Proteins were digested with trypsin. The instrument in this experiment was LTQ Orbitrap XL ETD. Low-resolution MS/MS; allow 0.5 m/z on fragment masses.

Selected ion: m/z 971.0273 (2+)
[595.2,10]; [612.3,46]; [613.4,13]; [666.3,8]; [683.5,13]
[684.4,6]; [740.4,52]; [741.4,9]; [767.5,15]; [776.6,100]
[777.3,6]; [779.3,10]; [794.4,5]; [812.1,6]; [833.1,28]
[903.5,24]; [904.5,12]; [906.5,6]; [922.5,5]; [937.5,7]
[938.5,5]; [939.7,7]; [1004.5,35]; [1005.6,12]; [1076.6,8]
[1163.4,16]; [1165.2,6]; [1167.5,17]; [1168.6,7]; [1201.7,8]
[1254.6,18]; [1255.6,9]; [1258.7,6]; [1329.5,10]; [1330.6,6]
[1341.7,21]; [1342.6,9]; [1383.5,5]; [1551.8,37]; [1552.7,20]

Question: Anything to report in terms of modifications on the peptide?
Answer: Negative.

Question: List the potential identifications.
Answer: YLIPISSYTYGAPIVQR (secure, 99%)

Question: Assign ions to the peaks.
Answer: {"612.3": "y5", "613.4": "y5 isotope", "666.3": "y6-NH3", "683.5": "y6", "684.4": "y6 isotope", "740.4": "y7", "741.4": "y7 isotope", "767.5": "y14-H2O++", "776.6": "y14++", "833.1": "y15++", "903.5": "y8", "904.5": "y8 isotope", "937.5": "b8", "938.5": "b8 isotope", "1004.5": "y9", "1005.6": "y9 isotope", "1167.5": "y10", "1168.6": "y10 isotope", "1201.7": "b10", "1254.6": "y11", "1255.6": "y11 isotope", "1258.7": "b11", "1329.5": "b12", "1330.6": "b12 isotope", "1341.7": "y12", "1342.6": "y12 isotope", "1551.8": "y14", "1552.7": "y14 isotope"}

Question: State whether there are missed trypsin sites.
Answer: No missed cleavages.